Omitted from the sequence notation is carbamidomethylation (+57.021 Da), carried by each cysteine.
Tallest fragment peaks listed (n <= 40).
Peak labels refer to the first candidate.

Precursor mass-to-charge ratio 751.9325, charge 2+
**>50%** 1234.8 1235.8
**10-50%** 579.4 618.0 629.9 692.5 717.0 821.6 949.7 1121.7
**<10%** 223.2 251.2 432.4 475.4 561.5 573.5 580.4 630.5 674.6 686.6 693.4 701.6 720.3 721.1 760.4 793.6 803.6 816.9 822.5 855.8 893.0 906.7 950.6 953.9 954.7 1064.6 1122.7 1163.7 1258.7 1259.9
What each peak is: 432.4 = y4; 579.4 = y5; 692.5 = y6; 821.6 = y7; 949.7 = y8; 475.4 = y8 2+; 1064.6 = y9; 1121.7 = y10; 1234.8 = y11; 618.0 = y11 2+; 803.6 = y7-H2O; 251.2 = b2-H2O; 793.6 = b7-H2O; 906.7 = b8-H2O; 580.4 = y5 iso1; 693.4 = y6 iso1; 822.5 = y7 iso1; 950.6 = y8 iso1; 1122.7 = y10 iso1; 1235.8 = y11 iso1
Sequences that fit: {"[+42.0106]-LIIGDKEIFGISR": 0.85}
Protein match: Bifunctional ligase/repressor BirA (birA, P06709) | Protein positions: 278-290 | Protein's organism: Escherichia coli

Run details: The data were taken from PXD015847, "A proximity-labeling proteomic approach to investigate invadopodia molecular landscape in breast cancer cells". Biological source: Homo sapiens. Proteolytic enzyme: trypsin. The mass spectrometer used for acquisition was LTQ Orbitrap Velos. The fragment scans are low resolution (about ±0.5 m/z).